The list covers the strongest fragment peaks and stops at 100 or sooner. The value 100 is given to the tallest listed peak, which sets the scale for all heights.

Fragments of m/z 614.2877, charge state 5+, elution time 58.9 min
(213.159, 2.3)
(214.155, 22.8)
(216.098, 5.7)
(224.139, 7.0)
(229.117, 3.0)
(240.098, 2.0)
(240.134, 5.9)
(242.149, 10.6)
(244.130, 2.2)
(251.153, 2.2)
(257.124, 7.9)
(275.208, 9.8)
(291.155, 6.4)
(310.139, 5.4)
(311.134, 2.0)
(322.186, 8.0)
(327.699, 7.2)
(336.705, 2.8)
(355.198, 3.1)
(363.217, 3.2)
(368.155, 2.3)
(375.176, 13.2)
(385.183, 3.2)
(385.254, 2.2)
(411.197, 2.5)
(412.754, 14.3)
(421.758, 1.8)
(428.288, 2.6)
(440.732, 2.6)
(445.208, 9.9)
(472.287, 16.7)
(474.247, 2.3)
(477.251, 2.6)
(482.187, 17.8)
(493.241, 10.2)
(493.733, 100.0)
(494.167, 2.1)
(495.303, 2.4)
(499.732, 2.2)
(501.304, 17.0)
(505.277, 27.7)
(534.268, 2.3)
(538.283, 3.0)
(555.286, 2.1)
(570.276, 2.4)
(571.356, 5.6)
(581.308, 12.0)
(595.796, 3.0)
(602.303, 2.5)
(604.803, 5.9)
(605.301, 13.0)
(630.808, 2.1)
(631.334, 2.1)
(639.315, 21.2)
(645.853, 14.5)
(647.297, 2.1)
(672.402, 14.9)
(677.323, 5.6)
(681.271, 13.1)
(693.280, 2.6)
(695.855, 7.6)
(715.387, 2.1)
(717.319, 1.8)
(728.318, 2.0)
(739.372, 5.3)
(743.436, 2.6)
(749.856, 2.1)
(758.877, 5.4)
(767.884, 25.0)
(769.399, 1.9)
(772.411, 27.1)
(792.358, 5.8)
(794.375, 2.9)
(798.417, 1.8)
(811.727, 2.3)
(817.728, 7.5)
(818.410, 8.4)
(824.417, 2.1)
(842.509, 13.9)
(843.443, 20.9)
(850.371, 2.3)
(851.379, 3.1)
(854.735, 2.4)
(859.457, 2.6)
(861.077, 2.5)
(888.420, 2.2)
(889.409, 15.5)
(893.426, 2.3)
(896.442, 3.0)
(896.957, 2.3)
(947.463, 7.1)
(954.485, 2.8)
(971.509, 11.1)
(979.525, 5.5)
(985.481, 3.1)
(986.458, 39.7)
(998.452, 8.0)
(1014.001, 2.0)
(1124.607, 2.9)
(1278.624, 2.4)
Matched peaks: y(2)+ at 275.208, y(4)+ at 501.304, y(4)++ at 251.153, y(7)+ at 818.410, y(8)+ at 947.463, y(9)++ at 538.283, y(10)++ at 595.796, y(11)++ at 639.315, y(12)++ at 695.855, y(13)++ at 739.372, y(14)++ at 767.884, y(15)++ at 824.417, y(17)++ at 896.442, y(23)+++ at 817.728, y(4)-H2O++ at 242.149, y(11)-NH3++ at 630.808, y(14)-H2O++ at 758.877
Proposed peptide: ASTNNESSNHSFGSLGSLSDKESETPEKK (probable)
Modifications: none | Formula: C125H199N37O53 | Theoretical neutral mass: 3066.4014 Da | Matched intensity: 18% | Bond coverage: 13 of 28 | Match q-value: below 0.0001 | Protein: Serine/threonine-protein kinase tousled-like 1 (Tlk1, Q8C0V0) | Position in protein: 87-115 | Species: Mus musculus | Residues the ladder does not order: A1-E6, S7-F12, G13-S14, S23-T25, P26-E27

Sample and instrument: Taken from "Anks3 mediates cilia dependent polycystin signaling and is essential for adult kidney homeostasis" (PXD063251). The origin of the sample is Mus musculus. Digested with trypsin. The mass spectrometer was Q Exactive Plus.